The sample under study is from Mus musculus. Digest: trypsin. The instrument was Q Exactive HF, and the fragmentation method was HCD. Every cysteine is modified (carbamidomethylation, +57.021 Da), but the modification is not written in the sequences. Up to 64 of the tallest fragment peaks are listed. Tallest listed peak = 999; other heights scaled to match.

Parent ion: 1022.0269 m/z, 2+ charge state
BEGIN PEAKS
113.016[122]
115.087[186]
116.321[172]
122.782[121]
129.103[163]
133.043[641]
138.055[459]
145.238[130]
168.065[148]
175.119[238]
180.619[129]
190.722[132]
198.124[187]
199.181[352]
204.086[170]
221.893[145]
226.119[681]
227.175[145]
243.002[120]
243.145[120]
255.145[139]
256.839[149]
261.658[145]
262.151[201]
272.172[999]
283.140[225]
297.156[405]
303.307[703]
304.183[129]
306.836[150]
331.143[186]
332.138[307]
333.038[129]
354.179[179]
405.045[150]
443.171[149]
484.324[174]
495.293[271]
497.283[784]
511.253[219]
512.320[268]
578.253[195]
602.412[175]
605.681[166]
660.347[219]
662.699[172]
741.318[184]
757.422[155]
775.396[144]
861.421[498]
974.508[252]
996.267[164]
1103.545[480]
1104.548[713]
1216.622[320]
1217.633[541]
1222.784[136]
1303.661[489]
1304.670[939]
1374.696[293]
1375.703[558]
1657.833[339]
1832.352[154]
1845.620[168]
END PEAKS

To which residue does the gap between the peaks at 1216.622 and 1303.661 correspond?
For a gap of 87.039, the match is serine (S), with residue mass 87.032.

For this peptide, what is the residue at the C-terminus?
Arginine (R).

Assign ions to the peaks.
m/z 272.172: y2
m/z 497.283: y4
m/z 133.043: Imm-C(cam)
m/z 861.421: y7
m/z 1303.661: y11
m/z 1103.545: y9
m/z 297.156: int PQA
m/z 199.181: a2
m/z 1216.622: y10
m/z 1374.696: y12
m/z 974.508: y8
m/z 175.119: y1
m/z 283.140: int GPQ
m/z 660.347: y5
m/z 331.143: int LCG
m/z 354.179: int GPQA
m/z 443.171: int CGPQ
m/z 227.175: b2
m/z 255.145: y2-NH3

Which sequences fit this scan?
LLCGPQASIEISNYPQPR, confident